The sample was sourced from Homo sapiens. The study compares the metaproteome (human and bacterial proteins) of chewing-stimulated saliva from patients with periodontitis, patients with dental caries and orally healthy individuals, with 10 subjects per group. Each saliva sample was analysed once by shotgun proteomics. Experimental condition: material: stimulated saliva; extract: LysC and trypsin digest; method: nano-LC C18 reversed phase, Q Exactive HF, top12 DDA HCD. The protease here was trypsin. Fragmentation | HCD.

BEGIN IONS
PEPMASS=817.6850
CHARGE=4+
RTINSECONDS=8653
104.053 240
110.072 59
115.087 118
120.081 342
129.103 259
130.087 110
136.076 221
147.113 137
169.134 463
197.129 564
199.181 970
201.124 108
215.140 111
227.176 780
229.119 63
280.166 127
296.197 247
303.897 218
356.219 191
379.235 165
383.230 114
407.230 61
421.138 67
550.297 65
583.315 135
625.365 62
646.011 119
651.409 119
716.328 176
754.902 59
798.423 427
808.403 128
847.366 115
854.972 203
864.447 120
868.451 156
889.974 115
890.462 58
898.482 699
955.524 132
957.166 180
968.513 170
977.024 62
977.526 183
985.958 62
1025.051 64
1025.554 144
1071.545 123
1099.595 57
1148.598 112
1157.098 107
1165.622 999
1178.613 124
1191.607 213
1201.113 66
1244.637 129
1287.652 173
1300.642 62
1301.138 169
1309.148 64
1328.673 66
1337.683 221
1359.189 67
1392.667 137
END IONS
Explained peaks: 147.113 = y1 +K, 625.365 = y5, 868.451 = y7 +NE, 1165.622 = y10 +PTV, 583.315 = y10^2, 754.902 = y13^2 +NTK, 798.423 = y14^2 +S, 854.972 = y15^2 +L, 898.482 = y16^2 +S, 227.176 = b2 +LL, 356.219 = b3 +E, 651.409 = b6 +PVV, 1071.545 = b10, 129.103 = y1-H2O, 130.087 = y1-NH3, 1148.598 = y10-NH3, 889.974 = y16-NH3^2, 199.181 = a2, 169.134 = internal PV-CO, 197.129 = internal PV, 201.124 = internal SL, 229.119 = internal DL, 296.197 = internal PVV, 383.230 = internal PVVS, 421.138 = internal SMSD, 104.053 = immonium M, 110.072 = immonium H
First choice: LLEPVVSMSDMLRSLSNTKPTVNEHDLLK at M+1
How sure: more likely than not, 75%
Other possibilities: LLEPVVSMSDMLRSLSN[Deamidated]TKPTVNEHDLLK [less likely, 5%]; LLEPVVSMSDMLR[Deamidated]SLSNTKPTVNEHDLLK [less likely, 5%]
Species: Homo sapiens
Precursor neutral mass: 3266.711 Da (M+1 peak)